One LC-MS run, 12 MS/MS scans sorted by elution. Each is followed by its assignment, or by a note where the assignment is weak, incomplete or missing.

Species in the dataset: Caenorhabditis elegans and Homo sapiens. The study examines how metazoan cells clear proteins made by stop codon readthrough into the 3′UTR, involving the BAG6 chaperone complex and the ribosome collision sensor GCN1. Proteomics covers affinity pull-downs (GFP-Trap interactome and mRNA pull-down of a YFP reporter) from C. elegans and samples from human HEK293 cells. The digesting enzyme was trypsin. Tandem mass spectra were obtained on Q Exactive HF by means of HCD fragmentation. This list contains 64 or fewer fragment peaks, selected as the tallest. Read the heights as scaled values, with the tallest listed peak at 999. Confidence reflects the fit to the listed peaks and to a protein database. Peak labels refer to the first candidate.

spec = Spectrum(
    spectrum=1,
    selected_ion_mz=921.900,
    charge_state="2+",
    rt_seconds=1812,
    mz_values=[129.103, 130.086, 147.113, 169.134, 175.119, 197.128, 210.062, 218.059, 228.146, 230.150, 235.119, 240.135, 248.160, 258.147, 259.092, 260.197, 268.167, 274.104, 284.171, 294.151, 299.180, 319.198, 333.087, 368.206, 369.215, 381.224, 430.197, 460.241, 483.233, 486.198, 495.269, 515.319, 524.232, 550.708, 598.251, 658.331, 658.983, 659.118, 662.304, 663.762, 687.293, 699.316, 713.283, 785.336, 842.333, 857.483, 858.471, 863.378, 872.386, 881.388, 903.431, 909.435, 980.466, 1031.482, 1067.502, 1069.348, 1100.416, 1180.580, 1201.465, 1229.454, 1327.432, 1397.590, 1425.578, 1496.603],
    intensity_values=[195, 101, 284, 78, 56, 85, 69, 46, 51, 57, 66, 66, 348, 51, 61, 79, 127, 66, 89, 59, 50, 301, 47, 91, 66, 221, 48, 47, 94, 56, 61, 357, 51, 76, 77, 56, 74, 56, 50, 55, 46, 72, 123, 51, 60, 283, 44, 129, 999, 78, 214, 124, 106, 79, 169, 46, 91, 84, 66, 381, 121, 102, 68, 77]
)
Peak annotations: 147.113 y1, 284.171 y2, 381.224 y3, 495.269 y4, 658.331 y5, 909.435 y8, 980.466 y9, 1067.502 y10, 1180.580 y11, 699.316 y13(2+), 785.336 y15(2+), 274.104 b3, 129.103 y1-H2O, 130.086 y1-NH3, 662.304 y12-NH3(2+), 333.087 internal N(deam)GC(cam)
Assignment: GDTGN(deam)GC(cam)LSAGGHYNPHK
Confidence in the match: probable, 90%
Competing matches: -
Bond coverage: 11 of 17 | Order taken from the database: G1-T3, G4-N5, G6-C7, G11-H13

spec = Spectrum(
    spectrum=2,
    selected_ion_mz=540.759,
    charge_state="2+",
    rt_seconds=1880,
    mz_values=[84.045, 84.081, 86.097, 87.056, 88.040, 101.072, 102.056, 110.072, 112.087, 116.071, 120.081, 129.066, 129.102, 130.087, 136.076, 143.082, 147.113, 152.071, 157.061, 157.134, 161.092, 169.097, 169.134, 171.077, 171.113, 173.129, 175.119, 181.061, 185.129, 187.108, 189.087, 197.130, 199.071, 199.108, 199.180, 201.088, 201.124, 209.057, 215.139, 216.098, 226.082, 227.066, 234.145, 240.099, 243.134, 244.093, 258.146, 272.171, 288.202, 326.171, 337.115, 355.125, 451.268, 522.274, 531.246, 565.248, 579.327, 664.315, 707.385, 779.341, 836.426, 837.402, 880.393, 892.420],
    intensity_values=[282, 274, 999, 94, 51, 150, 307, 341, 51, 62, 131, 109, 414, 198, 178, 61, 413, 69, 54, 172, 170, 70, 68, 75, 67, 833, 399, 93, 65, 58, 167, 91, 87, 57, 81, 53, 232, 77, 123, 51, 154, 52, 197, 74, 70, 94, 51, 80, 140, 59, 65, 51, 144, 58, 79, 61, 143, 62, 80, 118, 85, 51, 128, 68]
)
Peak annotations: 147.113 y1, 234.145 y2, 565.248 y5, 664.315 y6, 779.341 y7, 892.420 y8, 189.087 b2, 129.102 y1-H2O, 130.087 y1-NH3, 171.077 b2-H2O, 161.092 a2, 84.045 immonium E-H2O, 84.081 immonium K-NH3, 86.097 immonium L/I, 88.040 immonium D, 102.056 immonium E
Assignment: TSIDVDSESK
Confidence in the match: probable, 90%
Competing matches: -
Bond coverage: 6 of 9 | Order taken from the database: T1-S2, D6-E8

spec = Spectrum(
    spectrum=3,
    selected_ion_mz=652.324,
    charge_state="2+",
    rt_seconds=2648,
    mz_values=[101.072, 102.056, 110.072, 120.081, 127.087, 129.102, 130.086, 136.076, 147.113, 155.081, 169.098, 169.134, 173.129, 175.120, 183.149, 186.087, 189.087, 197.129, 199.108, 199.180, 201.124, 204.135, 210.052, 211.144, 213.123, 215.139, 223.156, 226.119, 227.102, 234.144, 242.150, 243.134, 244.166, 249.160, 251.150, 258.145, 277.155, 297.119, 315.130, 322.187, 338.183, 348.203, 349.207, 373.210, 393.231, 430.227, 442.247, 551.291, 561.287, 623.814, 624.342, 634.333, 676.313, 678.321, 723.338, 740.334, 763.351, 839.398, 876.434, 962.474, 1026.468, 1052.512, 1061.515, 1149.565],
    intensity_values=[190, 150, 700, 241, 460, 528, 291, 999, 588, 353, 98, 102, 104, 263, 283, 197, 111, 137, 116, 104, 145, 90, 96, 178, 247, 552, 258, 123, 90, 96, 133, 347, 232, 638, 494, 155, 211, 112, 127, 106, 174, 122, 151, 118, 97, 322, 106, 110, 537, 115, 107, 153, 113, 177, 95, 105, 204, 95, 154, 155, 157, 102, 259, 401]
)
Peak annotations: 175.120 y1, 338.183 y2, 740.334 y8, 839.398 y9, 1052.512 y12, 1149.565 y13, 623.814 y14(2+), 155.081 b2, 127.087 a2, 373.210 internal VVSS, 136.076 immonium Y
Assignment: GPPGGVVSSGGGGYR
Confidence in the match: favoured, 75%
Competing matches: -

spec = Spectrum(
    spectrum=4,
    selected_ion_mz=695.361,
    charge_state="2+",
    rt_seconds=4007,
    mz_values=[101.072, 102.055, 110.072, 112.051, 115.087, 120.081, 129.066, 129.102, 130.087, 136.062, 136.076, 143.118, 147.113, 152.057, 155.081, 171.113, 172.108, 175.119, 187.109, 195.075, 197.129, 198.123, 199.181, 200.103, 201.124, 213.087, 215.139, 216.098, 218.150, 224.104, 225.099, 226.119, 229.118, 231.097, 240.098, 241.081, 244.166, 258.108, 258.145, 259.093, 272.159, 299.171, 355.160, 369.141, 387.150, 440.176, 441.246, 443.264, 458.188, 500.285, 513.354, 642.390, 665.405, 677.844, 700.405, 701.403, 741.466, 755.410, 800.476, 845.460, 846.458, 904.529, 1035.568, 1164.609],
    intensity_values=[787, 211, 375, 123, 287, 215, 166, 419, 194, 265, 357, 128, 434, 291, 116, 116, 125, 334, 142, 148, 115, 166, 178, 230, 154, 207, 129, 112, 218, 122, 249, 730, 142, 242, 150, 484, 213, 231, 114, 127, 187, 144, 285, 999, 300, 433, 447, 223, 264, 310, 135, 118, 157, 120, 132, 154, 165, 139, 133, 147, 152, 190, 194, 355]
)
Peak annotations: 147.113 y1, 244.166 y2, 513.354 y4, 642.390 y5, 741.466 y6, 904.529 y7, 1035.568 y8, 1164.609 y9, 226.119 b2, 355.160 b3, 129.102 y1-H2O, 130.087 y1-NH3, 198.123 a2, 101.072 immonium Q, 102.055 immonium E, 136.076 immonium Y
Assignment: PQEMYVEIRPK
Confidence in the match: probable, 90%
Competing matches: -
Bond coverage: 8 of 10 | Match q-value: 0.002 | Order taken from the database: P1-Q2, I8-R9

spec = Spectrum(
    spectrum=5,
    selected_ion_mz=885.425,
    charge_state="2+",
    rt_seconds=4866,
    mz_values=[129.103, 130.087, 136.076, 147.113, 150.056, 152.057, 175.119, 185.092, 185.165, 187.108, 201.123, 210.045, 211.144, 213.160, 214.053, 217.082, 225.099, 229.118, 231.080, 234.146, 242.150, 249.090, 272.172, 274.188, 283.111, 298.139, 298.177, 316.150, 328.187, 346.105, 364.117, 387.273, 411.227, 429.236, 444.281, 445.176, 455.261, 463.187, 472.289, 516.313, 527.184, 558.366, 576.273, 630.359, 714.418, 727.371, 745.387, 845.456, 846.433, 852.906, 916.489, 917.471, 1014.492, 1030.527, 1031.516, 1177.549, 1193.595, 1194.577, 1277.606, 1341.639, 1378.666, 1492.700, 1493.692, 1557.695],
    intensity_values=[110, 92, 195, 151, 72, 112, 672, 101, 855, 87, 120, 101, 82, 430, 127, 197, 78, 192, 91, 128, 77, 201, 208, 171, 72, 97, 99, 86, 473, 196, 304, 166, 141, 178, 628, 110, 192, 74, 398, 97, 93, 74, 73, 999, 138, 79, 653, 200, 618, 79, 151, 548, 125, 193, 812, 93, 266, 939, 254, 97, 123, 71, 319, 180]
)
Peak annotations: 175.119 y1, 274.188 y2, 387.273 y3, 516.313 y4, 630.359 y5, 745.387 y6, 846.433 y7, 917.471 y8, 1031.516 y9, 1194.577 y10, 1557.695 y13, 213.160 b2, 328.187 b3, 429.236 b4, 576.273 b5, 727.371 y6-H2O, 1014.492 y9-NH3, 1177.549 y10-NH3, 1378.666 y12-CH4SO, 1493.692 y13-CH4SO, 411.227 b4-H2O, 185.165 a2, 217.082 internal DT, 231.080 internal TM(ox)-H2O, 249.090 internal TM(ox), 298.139 internal VDT-H2O, 316.150 internal VDT, 346.105 internal DTM(ox)-H2O, 364.117 internal DTM(ox), 463.187 internal VDTM(ox), 527.184 internal DTM(ox)Y, 136.076 immonium Y
Assignment: IVDTM(ox)YNATN(deam)NELVR
Confidence in the match: secure, 98%
Competing matches: -
Bond coverage: 13 of 14 | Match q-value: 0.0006 | Order taken from the database: I1-V2

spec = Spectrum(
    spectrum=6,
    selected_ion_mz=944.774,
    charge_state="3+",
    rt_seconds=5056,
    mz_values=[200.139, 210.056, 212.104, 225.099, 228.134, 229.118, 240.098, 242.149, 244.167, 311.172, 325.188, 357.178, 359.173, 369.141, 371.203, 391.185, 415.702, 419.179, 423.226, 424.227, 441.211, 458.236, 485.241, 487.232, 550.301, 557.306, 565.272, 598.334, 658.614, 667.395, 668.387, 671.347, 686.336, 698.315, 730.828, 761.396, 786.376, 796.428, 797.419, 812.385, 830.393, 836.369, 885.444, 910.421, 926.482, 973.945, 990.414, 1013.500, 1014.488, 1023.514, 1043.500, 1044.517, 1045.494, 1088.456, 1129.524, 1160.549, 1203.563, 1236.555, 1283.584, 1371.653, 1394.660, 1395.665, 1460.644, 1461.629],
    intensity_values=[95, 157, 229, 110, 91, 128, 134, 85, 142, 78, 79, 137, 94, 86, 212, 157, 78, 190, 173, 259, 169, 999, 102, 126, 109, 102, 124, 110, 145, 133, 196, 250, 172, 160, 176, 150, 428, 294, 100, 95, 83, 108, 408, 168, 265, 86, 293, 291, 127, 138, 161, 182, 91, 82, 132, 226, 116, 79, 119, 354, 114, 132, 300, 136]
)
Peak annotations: 458.236 y4, 557.306 y5, 671.347 y6, 786.376 y7, 885.444 y8, 1013.500 y9, 1371.653 y12, 686.336 y12(2+), 225.099 b2, 419.179 b4, 830.393 b8, 415.702 b8(2+), 1129.524 b11, 565.272 b11(2+), 1460.644 b14, 730.828 b14(2+), 836.369 b16(2+), 973.945 b18(2+), 441.211 y4-NH3, 812.385 b8-H2O, 391.185 a4, 200.139 internal QV-CO, 212.104 internal PN, 228.134 internal QV, 311.172 internal PVN, 359.173 internal PNF, 487.232 internal PNFQ
Assignment: SHGHPVNTLGESEDPNFQVDNVPGER selected as M+1
Confidence in the match: probable, 90%
Competing matches: -
Bond coverage: 12 of 25 | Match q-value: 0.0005 | Order taken from the database: S1-H2, G3-H4, P5-T8, L9-E11, S12-D14, P15-N16, P23-R26

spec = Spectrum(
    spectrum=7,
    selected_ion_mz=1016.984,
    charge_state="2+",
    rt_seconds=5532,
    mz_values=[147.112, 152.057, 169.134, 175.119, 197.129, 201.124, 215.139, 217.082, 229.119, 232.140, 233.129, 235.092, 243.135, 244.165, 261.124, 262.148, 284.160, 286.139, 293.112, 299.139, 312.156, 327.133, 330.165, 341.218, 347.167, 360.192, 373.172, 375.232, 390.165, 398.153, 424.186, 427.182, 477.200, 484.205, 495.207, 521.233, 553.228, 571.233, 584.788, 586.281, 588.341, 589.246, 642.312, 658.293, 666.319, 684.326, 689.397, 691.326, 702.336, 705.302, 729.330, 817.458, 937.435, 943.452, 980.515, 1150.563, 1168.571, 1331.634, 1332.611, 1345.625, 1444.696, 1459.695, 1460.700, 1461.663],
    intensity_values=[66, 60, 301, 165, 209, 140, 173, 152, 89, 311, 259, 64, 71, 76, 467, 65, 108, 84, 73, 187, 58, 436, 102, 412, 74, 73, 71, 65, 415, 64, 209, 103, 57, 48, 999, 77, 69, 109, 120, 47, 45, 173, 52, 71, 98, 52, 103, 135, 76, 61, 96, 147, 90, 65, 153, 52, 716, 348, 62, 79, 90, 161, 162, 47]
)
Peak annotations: 175.119 y1, 232.140 y2, 347.167 y3, 521.233 y5, 658.293 y6, 729.330 y7, 943.452 y9, 1168.571 y11, 584.788 y11(2+), 1331.634 y12, 666.319 y12(2+), 1444.696 y13, 229.119 b2, 286.139 b3, 373.172 b4, 589.246 b6, 702.336 b7, 1150.563 y11-H2O, 571.233 b6-H2O, 684.326 b7-H2O, 201.124 a2, 312.156 internal SEI-H2O, 330.165 internal SEI
Assignment: DLGSSEIYPQTLAHSSN(deam)GR
Confidence in the match: secure, 98%
Competing matches: -
Bond coverage: 13 of 18 | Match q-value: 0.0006 | Order taken from the database: D1-L2, S5-E6, P9-Q10, T11-L12

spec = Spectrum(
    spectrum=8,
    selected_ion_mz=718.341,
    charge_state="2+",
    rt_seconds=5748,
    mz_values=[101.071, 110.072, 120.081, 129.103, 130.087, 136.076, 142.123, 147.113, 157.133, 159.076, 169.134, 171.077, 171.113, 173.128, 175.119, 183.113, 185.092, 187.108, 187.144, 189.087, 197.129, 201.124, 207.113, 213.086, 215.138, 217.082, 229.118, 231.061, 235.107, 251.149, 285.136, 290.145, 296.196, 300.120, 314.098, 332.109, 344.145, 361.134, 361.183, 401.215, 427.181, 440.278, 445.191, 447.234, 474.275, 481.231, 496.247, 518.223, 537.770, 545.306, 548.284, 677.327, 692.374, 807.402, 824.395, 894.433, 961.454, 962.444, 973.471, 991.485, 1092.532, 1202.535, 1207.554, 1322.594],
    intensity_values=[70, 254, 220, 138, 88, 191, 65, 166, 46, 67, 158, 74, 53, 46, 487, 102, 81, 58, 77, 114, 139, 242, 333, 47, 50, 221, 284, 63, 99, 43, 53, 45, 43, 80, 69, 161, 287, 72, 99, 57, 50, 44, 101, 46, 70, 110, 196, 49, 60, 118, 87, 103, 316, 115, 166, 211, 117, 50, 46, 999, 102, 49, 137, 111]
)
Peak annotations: 175.119 y1, 401.215 y3, 548.284 y4, 677.327 y5, 824.395 y6, 961.454 y7, 481.231 y7(2+), 537.770 y8(2+), 159.076 b2, 361.134 b4, 110.072 immonium H, 120.081 immonium F
Assignment: TGSDLHFEFPER selected as M+1
Confidence in the match: secure, 99%
Competing matches: -
Bond coverage: 8 of 11 | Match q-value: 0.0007 | Order taken from the database: T1-G2, S3-D4, P10-E11

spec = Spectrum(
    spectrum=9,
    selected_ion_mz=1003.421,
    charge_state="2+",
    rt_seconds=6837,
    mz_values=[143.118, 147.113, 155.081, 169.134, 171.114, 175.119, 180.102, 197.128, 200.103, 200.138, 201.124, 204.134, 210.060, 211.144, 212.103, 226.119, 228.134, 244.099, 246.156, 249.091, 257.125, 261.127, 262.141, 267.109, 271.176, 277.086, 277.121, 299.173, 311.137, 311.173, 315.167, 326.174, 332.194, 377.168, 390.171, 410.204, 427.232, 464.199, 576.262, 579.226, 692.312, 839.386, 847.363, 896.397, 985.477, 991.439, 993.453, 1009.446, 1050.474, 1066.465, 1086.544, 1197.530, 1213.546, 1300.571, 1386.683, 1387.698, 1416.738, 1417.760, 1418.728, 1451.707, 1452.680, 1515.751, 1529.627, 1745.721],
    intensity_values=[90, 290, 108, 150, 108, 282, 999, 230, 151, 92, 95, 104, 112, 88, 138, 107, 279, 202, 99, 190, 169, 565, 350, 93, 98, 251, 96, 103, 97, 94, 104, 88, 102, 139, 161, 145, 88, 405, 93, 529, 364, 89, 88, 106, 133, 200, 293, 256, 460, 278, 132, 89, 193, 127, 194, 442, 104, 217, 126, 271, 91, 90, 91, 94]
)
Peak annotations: 147.113 y1, 262.141 y2, 377.168 y3, 464.199 y4, 579.226 y5, 692.312 y6, 839.386 y7, 896.397 y8, 1009.446 y9, 1066.465 y10, 1213.546 y11, 1300.571 y12, 1529.627 y14, 1745.721 y16, 261.127 b2, 390.171 b3, 991.439 y9-H2O, 197.128 b2-CH4SO, 326.174 b3-CH4SO
Assignment: LM(ox)ESDNSFGP(ox)GFLDSDDK
Confidence in the match: favoured, 70%
Competing matches: -

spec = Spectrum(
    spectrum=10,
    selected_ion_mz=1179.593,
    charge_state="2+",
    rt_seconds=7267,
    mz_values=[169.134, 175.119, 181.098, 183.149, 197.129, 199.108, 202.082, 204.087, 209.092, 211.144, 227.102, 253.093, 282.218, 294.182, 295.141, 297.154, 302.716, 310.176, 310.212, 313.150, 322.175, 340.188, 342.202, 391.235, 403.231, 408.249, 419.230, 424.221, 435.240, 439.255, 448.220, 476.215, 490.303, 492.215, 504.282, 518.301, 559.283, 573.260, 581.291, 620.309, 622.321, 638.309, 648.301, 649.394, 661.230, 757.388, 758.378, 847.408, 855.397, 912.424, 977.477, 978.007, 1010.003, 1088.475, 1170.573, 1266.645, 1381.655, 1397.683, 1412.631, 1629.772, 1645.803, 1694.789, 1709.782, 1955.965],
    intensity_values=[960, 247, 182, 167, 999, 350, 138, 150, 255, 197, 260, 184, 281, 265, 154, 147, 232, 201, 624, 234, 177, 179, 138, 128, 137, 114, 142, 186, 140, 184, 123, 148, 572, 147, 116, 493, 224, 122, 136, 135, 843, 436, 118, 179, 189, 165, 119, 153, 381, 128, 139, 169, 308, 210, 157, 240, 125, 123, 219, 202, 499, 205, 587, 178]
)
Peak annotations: 310.176 y2, 424.221 y3, 622.321 y5, 1412.631 y12, 1709.782 y15, 855.397 y15(2+), 1010.003 y18(2+), 227.102 b2, 340.188 b3, 649.394 b6, 209.092 b2-H2O, 322.175 b3-H2O, 419.230 b4-H2O, 518.301 b5-H2O, 199.108 a2, 1170.573 prec-H2O(2+), 295.141 internal PTN-H2O, 310.212 internal IPV, 313.150 internal PTN, 476.215 internal PTNY
Assignment: EPIPVIPTVHYNM(diox)GGVPTNYK
Confidence in the match: uncertain, 40%
Competing matches: -

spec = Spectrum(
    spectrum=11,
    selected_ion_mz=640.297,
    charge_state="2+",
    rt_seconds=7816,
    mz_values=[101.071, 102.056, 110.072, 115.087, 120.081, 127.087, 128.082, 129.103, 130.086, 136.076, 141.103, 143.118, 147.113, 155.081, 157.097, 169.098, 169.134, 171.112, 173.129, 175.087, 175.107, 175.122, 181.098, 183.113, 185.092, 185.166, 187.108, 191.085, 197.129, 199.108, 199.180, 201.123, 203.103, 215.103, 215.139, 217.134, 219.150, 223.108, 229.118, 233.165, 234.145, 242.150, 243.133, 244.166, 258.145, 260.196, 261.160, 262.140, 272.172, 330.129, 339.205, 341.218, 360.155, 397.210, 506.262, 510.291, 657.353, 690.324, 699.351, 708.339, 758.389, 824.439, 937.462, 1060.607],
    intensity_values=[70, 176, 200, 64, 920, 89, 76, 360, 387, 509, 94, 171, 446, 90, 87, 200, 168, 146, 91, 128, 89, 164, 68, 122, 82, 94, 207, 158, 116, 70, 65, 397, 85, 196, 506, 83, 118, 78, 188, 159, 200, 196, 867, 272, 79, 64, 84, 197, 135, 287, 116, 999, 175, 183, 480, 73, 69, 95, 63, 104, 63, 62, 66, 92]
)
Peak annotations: 147.113 y1, 262.140 y2, 506.262 y4, 708.339 y5, 215.103 b2, 330.129 b3, 129.103 y1-H2O, 130.086 y1-NH3, 690.324 y5-H2O, 187.108 a2, 360.155 internal PFD, 102.056 immonium E, 120.081 immonium F
Assignment: VDDIEW(ox)PFDK
Confidence in the match: favoured, 75%
Competing matches: -

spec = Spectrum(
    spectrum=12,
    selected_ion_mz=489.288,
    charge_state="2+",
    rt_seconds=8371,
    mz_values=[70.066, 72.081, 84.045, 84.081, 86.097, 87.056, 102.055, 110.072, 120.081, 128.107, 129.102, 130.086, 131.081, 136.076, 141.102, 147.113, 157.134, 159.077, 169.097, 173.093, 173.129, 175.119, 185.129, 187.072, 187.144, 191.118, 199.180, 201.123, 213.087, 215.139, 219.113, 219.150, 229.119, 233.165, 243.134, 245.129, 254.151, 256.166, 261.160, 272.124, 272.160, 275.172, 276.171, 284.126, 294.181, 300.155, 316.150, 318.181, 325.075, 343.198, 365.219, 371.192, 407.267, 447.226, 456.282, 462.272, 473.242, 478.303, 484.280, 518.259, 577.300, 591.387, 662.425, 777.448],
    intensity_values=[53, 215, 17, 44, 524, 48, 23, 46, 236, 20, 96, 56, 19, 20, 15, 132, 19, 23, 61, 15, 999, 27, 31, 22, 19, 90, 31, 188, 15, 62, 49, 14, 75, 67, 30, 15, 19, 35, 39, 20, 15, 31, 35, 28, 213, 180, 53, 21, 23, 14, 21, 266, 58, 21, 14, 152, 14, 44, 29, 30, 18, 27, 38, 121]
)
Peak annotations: 147.113 y1, 294.181 y2, 407.267 y3, 478.303 y4, 591.387 y5, 662.425 y6, 777.448 y7, 201.123 b2, 316.150 b3, 129.102 y1-H2O, 130.086 y1-NH3, 276.171 y2-H2O, 173.129 a2, 157.134 internal AL-CO, 159.077 internal DA-CO, 185.129 internal AL, 187.072 internal DA, 229.119 internal LD, 233.165 internal IF-CO, 256.166 internal ALA, 261.160 internal IF, 300.155 internal LDA, 371.192 internal DALA, 84.081 immonium K-NH3, 86.097 immonium L/I, 120.081 immonium F
Assignment: SLDALAIFK
Confidence in the match: secure, 99%
Competing matches: -
Bond coverage: 7 of 8 | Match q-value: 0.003 | Order taken from the database: S1-L2